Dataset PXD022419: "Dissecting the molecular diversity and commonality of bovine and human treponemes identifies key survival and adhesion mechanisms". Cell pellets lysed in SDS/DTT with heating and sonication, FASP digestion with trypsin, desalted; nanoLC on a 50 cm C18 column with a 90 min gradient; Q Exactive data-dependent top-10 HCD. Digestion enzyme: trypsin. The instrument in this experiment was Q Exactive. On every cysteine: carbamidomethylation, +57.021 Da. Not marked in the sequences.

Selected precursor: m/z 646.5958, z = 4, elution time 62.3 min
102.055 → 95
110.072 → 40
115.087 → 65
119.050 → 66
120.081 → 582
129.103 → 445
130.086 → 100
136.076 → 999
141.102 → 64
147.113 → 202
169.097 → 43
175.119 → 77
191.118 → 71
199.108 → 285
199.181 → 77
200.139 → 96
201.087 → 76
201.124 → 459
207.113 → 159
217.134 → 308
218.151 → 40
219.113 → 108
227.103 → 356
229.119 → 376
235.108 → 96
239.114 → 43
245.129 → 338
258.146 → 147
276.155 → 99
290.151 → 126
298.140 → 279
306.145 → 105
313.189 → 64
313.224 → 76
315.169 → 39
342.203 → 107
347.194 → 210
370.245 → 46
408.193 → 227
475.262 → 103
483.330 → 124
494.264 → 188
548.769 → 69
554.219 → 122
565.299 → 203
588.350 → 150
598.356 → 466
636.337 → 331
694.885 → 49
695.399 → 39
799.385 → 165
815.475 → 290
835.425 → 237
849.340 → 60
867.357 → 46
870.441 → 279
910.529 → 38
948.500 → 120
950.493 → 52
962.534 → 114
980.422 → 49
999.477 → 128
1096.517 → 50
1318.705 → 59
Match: KALGLDPSKPFYVAPEAYAAFAEK
How sure: confident
Mods: none; Elemental formula: C123H183N27O34; Calculated monoisotopic mass: 2582.3421 Da; Intensity explained: 80%; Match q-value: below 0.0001; Measured neutral mass: 2582.354 Da; Residues whose order the peaks leave open: K1-A2, S8-K9, P10-A14, A17-Y18
Identified fragments: imm. Y (136.076); imm. F (120.081); b6+ (598.356); internal-LD-CO (201.124); y1-H2O+ (129.103); internal-LD (229.119); internal-PE (227.103); internal-PF (245.129); y6+ (636.337); internal-PF-CO (217.134); internal-PE-CO (199.108); internal-APE (298.140); y8+ (870.441); internal-PFY (408.193); y3+ (347.194); y5+ (565.299); y1+ (147.113); y4+ (494.264); internal-AY-CO (207.113); y2-H2O+ (258.146); y9+ (999.477); internal-AAF (290.151); b5+ (483.330); internal-AF (219.113); internal-AYA (306.145); y1-NH3+ (130.086); y2+ (276.155); internal-AY (235.108); b2+ (200.139); imm. E (102.055); b3+ (313.224); internal-EA (201.087); internal-AF-CO (191.118); y10++ (548.769); internal-PSK (313.189); internal-AP-CO (141.102); y10+ (1096.517); b4+ (370.245); internal-AP (169.097); b7+ (695.399); b9+ (910.529)